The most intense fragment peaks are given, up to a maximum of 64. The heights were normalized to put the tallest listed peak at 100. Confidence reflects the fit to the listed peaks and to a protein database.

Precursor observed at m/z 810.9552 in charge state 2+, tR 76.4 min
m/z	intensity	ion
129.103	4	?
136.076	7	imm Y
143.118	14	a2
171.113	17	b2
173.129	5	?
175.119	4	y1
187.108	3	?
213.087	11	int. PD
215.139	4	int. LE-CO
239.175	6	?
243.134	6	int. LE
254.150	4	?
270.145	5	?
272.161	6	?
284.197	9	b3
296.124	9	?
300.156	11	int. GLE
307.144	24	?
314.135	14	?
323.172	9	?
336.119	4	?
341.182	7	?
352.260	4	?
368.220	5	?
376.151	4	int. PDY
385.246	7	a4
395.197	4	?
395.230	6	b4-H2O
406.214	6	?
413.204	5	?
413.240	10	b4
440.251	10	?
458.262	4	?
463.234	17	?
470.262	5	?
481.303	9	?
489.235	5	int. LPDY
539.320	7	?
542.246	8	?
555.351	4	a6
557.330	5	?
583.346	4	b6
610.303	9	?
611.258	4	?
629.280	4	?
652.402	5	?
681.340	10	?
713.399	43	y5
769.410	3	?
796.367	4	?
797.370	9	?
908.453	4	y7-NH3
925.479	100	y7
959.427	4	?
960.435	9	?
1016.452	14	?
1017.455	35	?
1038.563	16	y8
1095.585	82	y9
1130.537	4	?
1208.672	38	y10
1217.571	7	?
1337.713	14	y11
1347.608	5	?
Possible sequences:
* LGLELGLPDYLVYR - firm
Modified residues: none | Calculated monoisotopic mass: 1619.8923 Da | Precursor error: +2.2 ppm | Matched intensity: 57% | Bonds covered: 8 of 13 | Protein: GMP synthase [glutamine-hydrolyzing] (guaA, A0AAE6M8Q4) | Position in protein: 373-386 | Observed mass: 1619.896 Da | Stretches of unproven order: L1-G2, P8-D9, Y10-Y13
Probably mixed in: GLTSVVIPDTVESIGYDAFGVC(+57.02)K [z=3] - 272.161 is b3, 307.144 is y2, 406.214 is y3, 458.262 is b5, 463.234 is y4, 557.330 is b6, 610.303 is y5, 681.340 is y6, 796.367 is y7, 959.427 is y8, 1016.452 is y9

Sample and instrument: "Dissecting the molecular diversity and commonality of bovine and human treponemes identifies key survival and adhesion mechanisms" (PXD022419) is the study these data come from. Conditions of this sample: organism: Treponema phagedenis; material: cell pellet. The protease here was trypsin. Spectra were acquired on Q Exactive.